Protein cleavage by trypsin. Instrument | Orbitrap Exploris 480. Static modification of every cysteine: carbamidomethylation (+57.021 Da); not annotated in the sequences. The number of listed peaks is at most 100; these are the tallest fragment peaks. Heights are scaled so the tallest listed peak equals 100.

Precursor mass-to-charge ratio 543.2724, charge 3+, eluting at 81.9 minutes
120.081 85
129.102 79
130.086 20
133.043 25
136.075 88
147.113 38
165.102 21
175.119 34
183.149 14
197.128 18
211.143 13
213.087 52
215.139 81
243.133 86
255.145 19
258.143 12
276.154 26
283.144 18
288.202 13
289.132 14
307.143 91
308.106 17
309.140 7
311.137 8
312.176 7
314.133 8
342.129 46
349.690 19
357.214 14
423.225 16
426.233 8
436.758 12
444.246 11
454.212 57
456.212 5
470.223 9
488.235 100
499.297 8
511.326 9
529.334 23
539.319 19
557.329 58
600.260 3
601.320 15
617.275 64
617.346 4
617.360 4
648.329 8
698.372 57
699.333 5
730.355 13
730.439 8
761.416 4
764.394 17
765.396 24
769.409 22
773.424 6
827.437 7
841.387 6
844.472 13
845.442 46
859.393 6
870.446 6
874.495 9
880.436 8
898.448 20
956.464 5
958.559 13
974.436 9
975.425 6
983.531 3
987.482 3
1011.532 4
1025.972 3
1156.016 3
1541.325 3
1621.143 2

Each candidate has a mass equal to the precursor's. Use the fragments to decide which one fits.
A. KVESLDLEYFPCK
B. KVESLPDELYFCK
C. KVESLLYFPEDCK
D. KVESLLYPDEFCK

Best fit: B
Matched b and y ions by option: 6 for A, 14 for B, 5 for C and 6 for D.

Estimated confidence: near certain, 99%
Fragment ions: 120.081 F immonium, 129.102 y1-H2O+, 130.086 y1-NH3+, 133.043 C(cam) immonium, 136.075 Y immonium, 147.113 y1+, 211.143 b2-NH3+, 289.132 y2-H2O+, 307.143 y2+, 309.140 y4++, 342.129 int(PDE), 357.214 b3+, 426.233 b4-H2O+, 444.246 b4+, 454.212 y3+, 529.334 a5+, 539.319 b5-H2O+, 557.329 b5+, 617.275 y4+, 730.355 y5+, 769.409 b7+, 841.387 y6-H2O+, 859.393 y6+, 880.436 b8-H2O+, 898.448 b8+, 974.436 y7+, 1011.532 b9+